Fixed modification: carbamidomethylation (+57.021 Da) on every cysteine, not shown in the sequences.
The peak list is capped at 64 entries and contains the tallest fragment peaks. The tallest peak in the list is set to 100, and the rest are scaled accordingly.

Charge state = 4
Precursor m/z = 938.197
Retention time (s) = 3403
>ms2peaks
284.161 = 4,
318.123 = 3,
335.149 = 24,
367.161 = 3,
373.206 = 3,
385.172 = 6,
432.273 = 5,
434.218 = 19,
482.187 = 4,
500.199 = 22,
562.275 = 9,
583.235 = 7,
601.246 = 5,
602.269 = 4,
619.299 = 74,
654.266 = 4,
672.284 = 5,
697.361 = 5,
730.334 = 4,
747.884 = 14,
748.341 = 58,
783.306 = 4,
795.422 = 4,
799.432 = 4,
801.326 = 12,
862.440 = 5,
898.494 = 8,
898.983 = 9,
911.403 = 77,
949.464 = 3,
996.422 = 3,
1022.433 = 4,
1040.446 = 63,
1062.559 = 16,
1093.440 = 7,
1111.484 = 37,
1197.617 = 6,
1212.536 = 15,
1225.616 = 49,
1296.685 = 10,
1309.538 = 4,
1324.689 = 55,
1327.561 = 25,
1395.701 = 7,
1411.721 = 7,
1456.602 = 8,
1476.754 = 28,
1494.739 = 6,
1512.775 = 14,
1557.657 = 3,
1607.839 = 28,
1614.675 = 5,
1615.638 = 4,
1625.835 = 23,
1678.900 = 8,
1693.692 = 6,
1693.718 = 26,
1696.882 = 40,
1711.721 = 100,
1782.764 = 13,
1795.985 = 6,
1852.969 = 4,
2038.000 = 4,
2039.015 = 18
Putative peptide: AIKHPEADSLYVSTIAVGDAPGTEDTAEYEGQVCR (prob. 99%)
Elemental formula: C160H249N43O59S; Explained intensity: 85%; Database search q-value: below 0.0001; Source protein: tRNA-binding domain-containing protein (SMACR_01042, A0A8S8ZTN3); Taxon: Sordaria macrospora; Measured neutral mass: 3748.759 Da; Order taken from the database: A1-D8, C34-R35
Matched peaks:
318.123 → y2-NH3
335.149 → y2
373.206 → internal-STIA
385.172 → internal-PGTE
432.273 → b4-H2O
434.218 → y3
500.199 → internal-PEADS
562.275 → y4
601.246 → internal-PGTEDT
602.269 → y5-NH3
619.299 → y5
697.361 → b13-H2O++
730.334 → y6-H2O
747.884 → b14-H2O++
748.341 → y6
862.440 → b8
898.494 → b17++
911.403 → y7
949.464 → b9
1022.433 → y8-H2O
1040.446 → y8
1062.559 → b10
1111.484 → y9
1212.536 → y10
1225.616 → b11
1309.538 → y11-H2O
1324.689 → b12
1327.561 → y11
1411.721 → b13
1456.602 → y12
1494.739 → b14-H2O
1512.775 → b14
1557.657 → y13
1607.839 → b15-H2O
1614.675 → y14
1625.835 → b15
1678.900 → b16-H2O
1693.718 → y15-H2O
1696.882 → b16
1711.721 → y15
1782.764 → y16
1852.969 → b18

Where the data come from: Organism of origin: Sordaria macrospora. Sample details: strain: R19027 (wild type); genotype: wild type; genome: PRJNA391581; material: mycelium; time: 7 days; medium: BMM liquid medium; method: trypsin digestion, pH 8. enzyme=trypsin.